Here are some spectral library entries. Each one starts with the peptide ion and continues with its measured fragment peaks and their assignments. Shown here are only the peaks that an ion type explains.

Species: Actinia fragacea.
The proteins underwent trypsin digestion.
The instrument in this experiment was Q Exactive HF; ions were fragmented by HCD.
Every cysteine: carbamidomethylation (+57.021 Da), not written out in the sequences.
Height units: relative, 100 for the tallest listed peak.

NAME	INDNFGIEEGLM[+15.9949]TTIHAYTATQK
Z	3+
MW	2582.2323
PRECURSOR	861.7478
Product m/z, intensity, Ion
120.08, 50, Imm-F
129.10, 41, y1-H2O
136.08, 63, Imm-Y
147.11, 46, y1
171.11, 33, GI internal
211.11, 37, b2-NH3
228.13, 64, b2
230.08, 75, ND internal
258.14, 35, y2-NH3
300.15, 30, GIE internal
343.16, 47, b3
344.12, 43, NDN internal
376.22, 42, y3
434.16, 30, DNFG internal
457.20, 33, b4
491.18, 46, NDNF internal
548.30, 58, y5
644.27, 37, b6-NH3
711.36, 52, y6
776.39, 30, y14++
782.40, 61, y7
840.91, 44, y15++
896.42, 53, y16-H2O++
905.43, 68, y16++
919.46, 77, y8
958.48, 32, y18-CH4SO++
990.48, 100, y18++
1032.54, 31, y9
1121.04, 32, y20++
1133.58, 36, y10
1234.64, 53, y11
1317.67, 31, y12-CH4SO
1381.67, 39, y12
1551.76, 39, y14
Chance of being right: 0.99

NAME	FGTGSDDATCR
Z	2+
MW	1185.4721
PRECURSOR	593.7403
Product m/z, intensity, Ion
120.08, 100, Imm-F
131.08, 9, GT-CO internal
141.07, 6, GT-H2O internal
159.08, 15, GT internal
175.12, 18, y1
177.10, 14, a2
198.09, 8, GTG-H2O internal
205.10, 32, b2
216.10, 7, GTG internal
306.14, 7, b3
335.15, 10, y2
436.19, 22, y3
482.69, 15, y9-H2O++
507.23, 40, y4
511.20, 23, y10-H2O++
584.73, 7, parent-H2O++
622.26, 38, y5
737.28, 30, y6
824.32, 36, y7
863.32, 5, y8-H2O
864.32, 4, y8-NH3
881.34, 67, y8
982.38, 26, y9
1021.39, 7, y10-H2O
1039.40, 33, y10
Chance of being right: 0.99

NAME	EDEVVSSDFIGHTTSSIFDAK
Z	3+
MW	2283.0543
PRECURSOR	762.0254
Product m/z, intensity, Ion
102.05, 34, a1
110.07, 9, Imm-H
120.08, 40, Imm-F
129.10, 28, y1-H2O
130.09, 12, y1-NH3
147.11, 29, y1
201.12, 15, y2-NH3
217.08, 13, a2
218.15, 58, y2
227.07, 53, b2-H2O
229.12, 22, EV internal
245.08, 52, b2
290.10, 13, SSD internal
333.18, 20, y3
344.14, 12, DEV internal
356.11, 61, b3-H2O
374.12, 72, b3
437.16, 26, SSDF internal
445.19, 8, a4
455.17, 33, b4-H2O
473.19, 19, b4
480.24, 18, y4
553.77, 8, y10++
582.28, 9, y11++
638.82, 11, y12++
712.36, 13, y13++
767.39, 10, y7
769.87, 8, y14++
770.37, 9, y14++ M+1
804.38, 8, y15-H2O++
813.39, 25, y15++
847.90, 12, y16-H2O++
856.91, 100, y16++
868.44, 15, y8
897.44, 14, y17-H2O++
906.44, 69, y17++
955.97, 20, y18++
969.48, 31, y9
1106.55, 16, y10
1163.56, 62, y11
1276.64, 14, y12
Chance of being right: 0.99